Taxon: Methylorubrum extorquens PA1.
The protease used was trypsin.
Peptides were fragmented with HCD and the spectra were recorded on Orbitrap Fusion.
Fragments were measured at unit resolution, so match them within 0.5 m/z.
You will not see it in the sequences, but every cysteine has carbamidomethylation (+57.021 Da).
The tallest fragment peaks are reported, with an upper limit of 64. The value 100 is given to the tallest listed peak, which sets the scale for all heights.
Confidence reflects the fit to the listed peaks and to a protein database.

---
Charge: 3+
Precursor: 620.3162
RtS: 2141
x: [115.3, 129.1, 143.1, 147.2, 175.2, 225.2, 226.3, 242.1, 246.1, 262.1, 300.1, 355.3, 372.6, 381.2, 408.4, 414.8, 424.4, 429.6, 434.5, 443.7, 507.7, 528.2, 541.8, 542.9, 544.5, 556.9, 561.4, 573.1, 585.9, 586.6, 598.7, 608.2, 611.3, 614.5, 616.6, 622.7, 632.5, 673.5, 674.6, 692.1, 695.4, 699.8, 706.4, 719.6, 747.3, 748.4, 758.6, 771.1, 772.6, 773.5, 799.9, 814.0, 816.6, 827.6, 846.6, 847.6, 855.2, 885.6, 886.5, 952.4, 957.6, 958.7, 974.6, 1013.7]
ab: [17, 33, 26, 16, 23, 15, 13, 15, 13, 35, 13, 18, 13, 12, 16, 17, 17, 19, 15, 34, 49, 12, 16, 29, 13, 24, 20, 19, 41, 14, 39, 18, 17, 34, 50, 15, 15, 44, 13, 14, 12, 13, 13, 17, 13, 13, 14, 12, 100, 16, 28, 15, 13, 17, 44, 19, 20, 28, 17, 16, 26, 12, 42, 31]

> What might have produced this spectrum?
DAGRSGEVIQVMPKEDK (high)

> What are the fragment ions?
147.2 → y1
262.1 → y2
616.6 → y5
747.3 → y6
846.6 → y7
974.6 → y8
673.5 → b7
772.6 → b8
885.6 → b9
443.7 → b9++
1013.7 → b10
507.7 → b10++
556.9 → b11++
622.7 → b12++
544.5 → y9++ or b6
614.5 → p-H2O+++
674.6 → b7 isotope
773.5 → b8 isotope
847.6 → y7 isotope
886.5 → b9 isotope

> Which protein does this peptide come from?
Large ribosomal subunit protein uL24 (rplX, A9W4S9), residues 18 to 34.

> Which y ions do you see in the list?
y1, y2, y5, y6, y7 and y8.

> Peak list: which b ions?
b7, b8, b9, b10, b11 and b12.

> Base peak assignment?
The peak at m/z 772.6 belongs to b8, i.e. the first 8 residues (DAGRSGEV), charge 1+.